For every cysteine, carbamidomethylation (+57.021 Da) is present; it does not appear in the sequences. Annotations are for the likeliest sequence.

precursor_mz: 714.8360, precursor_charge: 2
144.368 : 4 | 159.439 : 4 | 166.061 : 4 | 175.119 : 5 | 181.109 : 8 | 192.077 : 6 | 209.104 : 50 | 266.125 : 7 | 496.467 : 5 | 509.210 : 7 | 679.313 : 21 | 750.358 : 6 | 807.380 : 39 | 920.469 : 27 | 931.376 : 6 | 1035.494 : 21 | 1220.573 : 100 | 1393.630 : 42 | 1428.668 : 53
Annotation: 175.119 y1 +R | 807.380 y8 | 920.469 y9 +L | 1035.494 y10 +D | 1220.573 y12 +GQ | 209.104 b2 +AH | 266.125 b3 +G | 509.210 b5 +QD | 679.313 b7 +LG | 750.358 b8 +A | 181.109 a2 | 1428.668 precursor
Putative peptide: AHGQDLGASGSCLR (confident, 99%)
Mods: only the fixed ones
Molecular formula: C56H93N21O21S
Monoisotopic mass: 1427.6576 Da
Error: -0.1 ppm
Intensity explained: 83%
Measured neutral mass: 1427.657 Da

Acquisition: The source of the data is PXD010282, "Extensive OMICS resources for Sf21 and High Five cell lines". Species listed for the study: Spodoptera frugiperda and Trichoplusia ni. Recorded for this sample: strain: High Five; material: cells; extract: tryptic peptides, high pH reversed-phase prefractionated; method: MaxQuant Andromeda peak list, HCD FTMS. Peptides were produced with trypsin as the protease. Charge deconvolution was applied to those fragments whose charge was readable.